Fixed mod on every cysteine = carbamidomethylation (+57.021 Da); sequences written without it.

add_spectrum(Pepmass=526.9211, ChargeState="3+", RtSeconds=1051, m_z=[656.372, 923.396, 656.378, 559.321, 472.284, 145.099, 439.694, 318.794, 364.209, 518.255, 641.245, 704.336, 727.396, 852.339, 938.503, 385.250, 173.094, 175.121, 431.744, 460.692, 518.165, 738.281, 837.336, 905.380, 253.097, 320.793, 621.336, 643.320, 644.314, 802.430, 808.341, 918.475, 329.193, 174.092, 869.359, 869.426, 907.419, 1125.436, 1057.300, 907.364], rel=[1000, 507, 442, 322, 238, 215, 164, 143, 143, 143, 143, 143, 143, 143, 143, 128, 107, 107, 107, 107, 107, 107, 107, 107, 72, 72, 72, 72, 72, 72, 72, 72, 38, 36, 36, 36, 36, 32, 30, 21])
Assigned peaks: 175.121 (y1); 385.250 (y3); 472.284 (y4); 559.321 (y5); 656.372 (y6); 727.396 (y7); 364.209 (y7++); 938.503 (y9); 173.094 (b2); 641.245 (b6); 852.339 (b8); 923.396 (b9); 518.255 (y10-H2O++); 905.380 (b9-H2O); 145.099 (a2)
Peptide: TASEHDPNAPSSPIR - almost certain, 99%
Chemical formula: C65H103N21O25
Monoisotopic mass: 1577.7434 Da
Intensity explained: 61%
Bonds covered: 8 of 14
Measured neutral mass: 1577.741 Da
Residues the ladder does not order: T1-A2, S3-D6, P7-N8, P13-I14

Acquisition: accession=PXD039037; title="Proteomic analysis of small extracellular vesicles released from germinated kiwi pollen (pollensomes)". The sample under study is from Actinidia chinensis. Sample details: material: extracellular vesicles from pollen; treatment: germinated pollen; medium: germination medium (10% sucrose, boric acid, calcium nitrate). The digestion used trypsin. Mass spectrometer used: TripleTOF 6600.